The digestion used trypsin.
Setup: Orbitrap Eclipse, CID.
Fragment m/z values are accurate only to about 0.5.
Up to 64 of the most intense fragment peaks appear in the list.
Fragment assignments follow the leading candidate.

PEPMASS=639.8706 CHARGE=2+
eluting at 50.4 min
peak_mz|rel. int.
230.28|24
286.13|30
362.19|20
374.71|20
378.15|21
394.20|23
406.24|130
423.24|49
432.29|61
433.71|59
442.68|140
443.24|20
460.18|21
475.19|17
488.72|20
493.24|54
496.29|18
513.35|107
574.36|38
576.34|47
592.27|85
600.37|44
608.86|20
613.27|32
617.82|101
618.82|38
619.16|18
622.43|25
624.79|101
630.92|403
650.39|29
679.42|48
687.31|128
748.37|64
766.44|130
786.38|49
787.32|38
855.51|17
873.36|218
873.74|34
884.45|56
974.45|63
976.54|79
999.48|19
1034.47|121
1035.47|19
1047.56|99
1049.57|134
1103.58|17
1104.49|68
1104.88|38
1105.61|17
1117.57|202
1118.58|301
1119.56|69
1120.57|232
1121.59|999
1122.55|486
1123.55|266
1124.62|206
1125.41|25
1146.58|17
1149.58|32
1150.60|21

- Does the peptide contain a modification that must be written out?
  Yes, namely a TMTpro tag on the N-terminus.

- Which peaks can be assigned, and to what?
  286.13: y3-NH3; 378.15: a1; 406.24: b1; 493.24: b2; 513.35: y5; 574.36: b3-H2O; 592.27: b3; 600.37: y6; 630.92: p-H2O^2; 679.42: b4; 687.31: y7; 748.37: b5-H2O; 766.44: b5; 786.38: y8; 873.36: y9; 976.54: b7; 1047.56: b8; 1104.49: b9

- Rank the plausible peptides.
  * (+304.21)-TSVSSPLAGR: high

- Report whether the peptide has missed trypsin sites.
  No.